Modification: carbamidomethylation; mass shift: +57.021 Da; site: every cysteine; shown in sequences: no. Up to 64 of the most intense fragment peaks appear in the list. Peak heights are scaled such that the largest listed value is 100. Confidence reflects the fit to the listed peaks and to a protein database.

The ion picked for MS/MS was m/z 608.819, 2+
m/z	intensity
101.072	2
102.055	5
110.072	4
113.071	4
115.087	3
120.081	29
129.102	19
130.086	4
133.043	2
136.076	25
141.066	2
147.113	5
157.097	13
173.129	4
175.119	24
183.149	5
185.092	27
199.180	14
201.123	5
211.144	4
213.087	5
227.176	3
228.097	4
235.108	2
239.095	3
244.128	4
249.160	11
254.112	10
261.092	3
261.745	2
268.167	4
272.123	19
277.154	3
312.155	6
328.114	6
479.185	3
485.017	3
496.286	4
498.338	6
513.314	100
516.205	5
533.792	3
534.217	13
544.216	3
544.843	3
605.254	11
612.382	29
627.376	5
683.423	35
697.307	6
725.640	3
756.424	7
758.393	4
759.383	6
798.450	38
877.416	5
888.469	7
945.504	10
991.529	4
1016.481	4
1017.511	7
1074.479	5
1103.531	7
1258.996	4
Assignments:
175.119,y(1)
513.314,y(5)
612.382,y(6)
683.423,y(7)
798.450,y(8)
945.504,y(9)
185.092,b(2)
272.123,b(3)
534.217,b(5)
605.254,b(6)
496.286,y(5)-NH3
254.112,b(3)-H2O
516.205,b(5)-H2O
157.097,a(2)
244.128,a(3)
235.108,SF internal
268.167,AVP internal
120.081,imm. F
Candidate sequences:
- [Delta:H(2)C(2)]-TGSFDAVPAVAR | 0.85
Modifications: an acetaldehyde adduct on the N-terminus
Calculated monoisotopic mass: 1215.6248 Da
Matched intensity: 60%
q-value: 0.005
Protein match: Aconitate hydratase, mitochondrial (mAcon2, Q8T4D6)
Protein positions: 635-646
Measured neutral mass: 1215.623 Da

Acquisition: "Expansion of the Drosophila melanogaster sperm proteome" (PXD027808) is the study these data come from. This one is from Drosophila melanogaster. Conditions of this sample: strain: w1118; material: sperm from seminal vesicles; time: 7 days old; medium: cornmeal medium. The proteins underwent trypsin digestion. For these measurements the instrument was Q Exactive.